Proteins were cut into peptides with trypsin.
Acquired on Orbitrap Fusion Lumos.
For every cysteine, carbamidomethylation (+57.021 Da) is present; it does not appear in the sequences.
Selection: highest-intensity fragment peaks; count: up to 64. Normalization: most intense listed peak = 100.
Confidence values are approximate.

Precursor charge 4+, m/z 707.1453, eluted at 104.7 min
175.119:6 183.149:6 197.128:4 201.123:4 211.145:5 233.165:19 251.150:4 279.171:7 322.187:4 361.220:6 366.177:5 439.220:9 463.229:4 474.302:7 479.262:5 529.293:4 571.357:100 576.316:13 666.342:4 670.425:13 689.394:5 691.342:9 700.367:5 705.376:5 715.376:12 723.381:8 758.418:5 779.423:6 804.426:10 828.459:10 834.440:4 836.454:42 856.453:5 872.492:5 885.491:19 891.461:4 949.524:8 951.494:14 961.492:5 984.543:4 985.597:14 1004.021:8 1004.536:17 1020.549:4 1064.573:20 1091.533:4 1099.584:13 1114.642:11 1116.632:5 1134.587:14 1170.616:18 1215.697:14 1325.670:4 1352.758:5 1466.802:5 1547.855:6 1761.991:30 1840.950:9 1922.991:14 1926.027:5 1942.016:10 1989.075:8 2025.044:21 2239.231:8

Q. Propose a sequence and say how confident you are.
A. FIDPIHIN(+0.98)IPVVGGHTETTIVPLVSR
Est. probability: 0.98
Also possible: none close

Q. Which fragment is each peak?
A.
175.119,y(1)
361.220,y(3)
474.302,y(4)
571.357,y(5)
670.425,y(6)
985.597,y(9)
1114.642,y(10)
1215.697,y(11)
1352.758,y(12)
1466.802,y(14)
1761.991,y(17)
723.381,b(6)
836.454,b(7)
951.494,b(8)
1064.573,b(9)
856.453,b(16)(2+)
1840.950,b(17)
1942.016,b(18)
1547.855,y(15)-H2O
872.492,y(17)-H2O(2+)
705.376,b(6)-H2O
2025.044,b(19)-H2O
233.165,a(2)
183.149,PI-CO internal
197.128,PV internal
211.145,PI internal
251.150,IH internal
366.177,HIN(+0.98) internal
463.229,DPIH internal
479.262,IHIN(+0.98) internal
576.316,PIHIN(+0.98) internal
689.394,PIHIN(+0.98)I internal

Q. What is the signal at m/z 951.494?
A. m/z 951.494 represents b(8), namely the first 8 residues (FIDPIHIN), charge 1+.

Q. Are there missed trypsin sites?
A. None were missed.

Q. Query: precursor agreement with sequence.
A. Theoretical m/z = 707.1445, thus error = +1.2 ppm.

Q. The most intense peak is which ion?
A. Assignment for m/z 571.357: y(5), i.e. the last 5 residues (PLVSR), charge 1+.